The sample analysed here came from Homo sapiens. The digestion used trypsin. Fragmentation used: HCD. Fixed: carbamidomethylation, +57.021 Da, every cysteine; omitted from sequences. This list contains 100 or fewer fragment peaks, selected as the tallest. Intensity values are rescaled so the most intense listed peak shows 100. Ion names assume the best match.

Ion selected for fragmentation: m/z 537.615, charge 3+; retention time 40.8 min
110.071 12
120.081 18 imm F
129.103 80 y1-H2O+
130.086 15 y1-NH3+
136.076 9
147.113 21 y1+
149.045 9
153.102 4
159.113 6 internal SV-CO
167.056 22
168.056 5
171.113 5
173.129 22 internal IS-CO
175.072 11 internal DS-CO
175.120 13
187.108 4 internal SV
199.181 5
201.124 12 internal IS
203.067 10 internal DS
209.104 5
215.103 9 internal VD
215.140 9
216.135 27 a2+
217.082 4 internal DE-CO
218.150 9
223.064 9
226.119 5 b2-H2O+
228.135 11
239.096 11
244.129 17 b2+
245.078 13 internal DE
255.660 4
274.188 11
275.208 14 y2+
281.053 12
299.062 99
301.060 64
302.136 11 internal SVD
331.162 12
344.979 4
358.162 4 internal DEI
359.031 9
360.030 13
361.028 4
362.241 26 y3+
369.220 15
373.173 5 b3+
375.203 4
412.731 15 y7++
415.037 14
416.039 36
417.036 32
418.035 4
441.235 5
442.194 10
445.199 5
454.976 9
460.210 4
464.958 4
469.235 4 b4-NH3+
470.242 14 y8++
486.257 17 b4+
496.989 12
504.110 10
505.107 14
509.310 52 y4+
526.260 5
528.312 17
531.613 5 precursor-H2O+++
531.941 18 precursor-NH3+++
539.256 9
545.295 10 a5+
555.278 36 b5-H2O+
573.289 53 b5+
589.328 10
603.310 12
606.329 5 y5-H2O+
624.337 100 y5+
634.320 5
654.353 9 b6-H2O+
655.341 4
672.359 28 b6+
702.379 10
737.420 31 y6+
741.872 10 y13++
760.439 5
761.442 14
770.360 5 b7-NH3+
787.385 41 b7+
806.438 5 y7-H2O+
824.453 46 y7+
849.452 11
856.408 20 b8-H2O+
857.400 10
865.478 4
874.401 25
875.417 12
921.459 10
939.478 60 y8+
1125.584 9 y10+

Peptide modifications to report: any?
The answer is no.

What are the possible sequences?
KDEISVDSLDFSKK [very high]

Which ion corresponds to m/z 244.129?
The ion at m/z 244.129 is b2+, corresponding to the first 2 residues (KD), charge 1+.

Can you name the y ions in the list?
y1, y2, y3, y4, y5, y6, y7, y8, y10 and y13.

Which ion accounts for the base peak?
The ion at m/z 624.337 is y5+, corresponding to the last 5 residues (DFSKK), charge 1+.

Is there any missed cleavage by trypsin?
Missed cleavages: 2; C-terminal to K1 and K13.